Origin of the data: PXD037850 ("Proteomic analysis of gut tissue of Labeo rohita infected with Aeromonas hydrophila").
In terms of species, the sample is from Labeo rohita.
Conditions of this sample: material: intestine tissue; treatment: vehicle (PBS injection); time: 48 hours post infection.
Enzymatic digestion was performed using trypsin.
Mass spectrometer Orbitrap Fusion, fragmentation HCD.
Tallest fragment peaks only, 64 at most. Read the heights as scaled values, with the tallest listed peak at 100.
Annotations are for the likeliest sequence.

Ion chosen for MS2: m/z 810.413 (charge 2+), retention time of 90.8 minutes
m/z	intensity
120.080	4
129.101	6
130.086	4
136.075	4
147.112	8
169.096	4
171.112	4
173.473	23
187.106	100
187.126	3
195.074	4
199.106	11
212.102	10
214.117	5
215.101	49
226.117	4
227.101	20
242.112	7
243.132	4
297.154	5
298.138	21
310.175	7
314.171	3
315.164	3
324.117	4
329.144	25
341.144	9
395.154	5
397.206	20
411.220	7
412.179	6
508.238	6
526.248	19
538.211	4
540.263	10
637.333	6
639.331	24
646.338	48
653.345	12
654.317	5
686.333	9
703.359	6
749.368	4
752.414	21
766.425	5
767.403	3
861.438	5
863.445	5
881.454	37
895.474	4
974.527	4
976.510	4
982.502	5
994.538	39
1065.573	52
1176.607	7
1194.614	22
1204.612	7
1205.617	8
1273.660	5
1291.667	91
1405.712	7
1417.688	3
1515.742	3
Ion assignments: 147.112 [y(1)]; 310.175 [y(2)]; 397.206 [y(3)]; 526.248 [y(4)]; 639.331 [y(5)]; 752.414 [y(6)]; 881.454 [y(7)]; 994.538 [y(8)]; 1065.573 [y(9)]; 1194.614 [y(10)]; 1291.667 [y(11)]; 646.338 [y(11)²⁺]; 1405.712 [y(12)]; 703.359 [y(12)²⁺]; 215.101 [b(2)]; 329.144 [b(3)]; 129.101 [y(1)-H2O]; 130.086 [y(1)-NH3]; 508.238 [y(4)-H2O]; 863.445 [y(7)-H2O]; 1176.607 [y(10)-H2O]; 1273.660 [y(11)-H2O]; 637.333 [y(11)-H2O²⁺]; 538.211 [b(5)-NH3]; 187.106 [a(2)]; 199.106 [int. PE-CO]; 212.102 [int. NP]; 214.117 [int. VN]; 227.101 [int. PE]; 243.132 [int. LE]; 298.138 [int. PEA]; 314.171 [int. EAL]; 341.144 [int. NPE]; 411.220 [int. PEAL]; 412.179 [int. NPEA]; 540.263 [int. PEALE]; 653.345 [int. PEALEI]; 136.075 [Y immonium]
Best match: DVNPEALEILESYK
Confidence in the match: 0.99
Mods: none; Formula: C72H114N16O26; Backbone bonds with an ion: 12 of 13; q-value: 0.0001; Neutral mass: 1618.811 Da; Stretches of unproven order: D1-V2
Likely interfering peptide: VAGSVTELIQAAEAMK [z=2] - 171.112 [b(2)]; 315.164 [b(4)]; 861.438 [y(8)]; 974.527 [y(9)]; 1204.612 [y(11)]